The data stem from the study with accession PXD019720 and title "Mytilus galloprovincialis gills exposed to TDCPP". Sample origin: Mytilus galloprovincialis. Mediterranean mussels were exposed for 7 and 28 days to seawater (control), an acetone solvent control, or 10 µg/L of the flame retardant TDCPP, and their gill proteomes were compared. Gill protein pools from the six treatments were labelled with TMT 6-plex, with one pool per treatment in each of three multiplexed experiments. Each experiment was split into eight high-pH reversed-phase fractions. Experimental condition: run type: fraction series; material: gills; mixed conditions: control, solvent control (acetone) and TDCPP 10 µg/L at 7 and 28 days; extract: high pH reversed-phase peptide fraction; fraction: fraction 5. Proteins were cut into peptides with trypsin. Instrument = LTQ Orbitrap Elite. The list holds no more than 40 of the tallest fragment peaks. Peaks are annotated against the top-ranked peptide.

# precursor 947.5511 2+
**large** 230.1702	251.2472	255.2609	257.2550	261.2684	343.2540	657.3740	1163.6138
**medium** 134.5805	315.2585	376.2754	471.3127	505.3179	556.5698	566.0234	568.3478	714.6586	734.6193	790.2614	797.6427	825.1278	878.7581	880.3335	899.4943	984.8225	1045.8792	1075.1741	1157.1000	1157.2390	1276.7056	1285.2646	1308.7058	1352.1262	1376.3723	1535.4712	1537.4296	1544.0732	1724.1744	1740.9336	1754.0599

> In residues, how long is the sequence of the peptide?
13 residues long.

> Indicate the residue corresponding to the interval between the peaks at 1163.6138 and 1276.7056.
Gap: 113.0918 | Match: leucine or isoleucine (L/I) | Residue mass: 113.0841

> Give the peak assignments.
intact tag at 230.1702 | a1+ at 315.2585 | b1+ at 343.2540 | y1+ at 376.2754 | b3+ at 471.3127 | y2+ at 505.3179 | b5+ at 657.3740 | b7+ at 899.4943 | b9+ at 1163.6138 | b10+ at 1276.7056

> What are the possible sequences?
[TMT6plex]-IAGADIETYLLEK[TMT6plex]
Probability: 99%

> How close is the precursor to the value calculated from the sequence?
The theoretical m/z is 947.5505, which gives an error of +0.6 ppm.

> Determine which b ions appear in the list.
b1, b3, b5, b7, b9 and b10.

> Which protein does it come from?
Myosin heavy chain 6/7 (MGAL_10B040687, A0A8B6E7F9), residues 282 to 294 (other genes whose proteins hold it: 3).

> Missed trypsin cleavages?
Zero missed sites.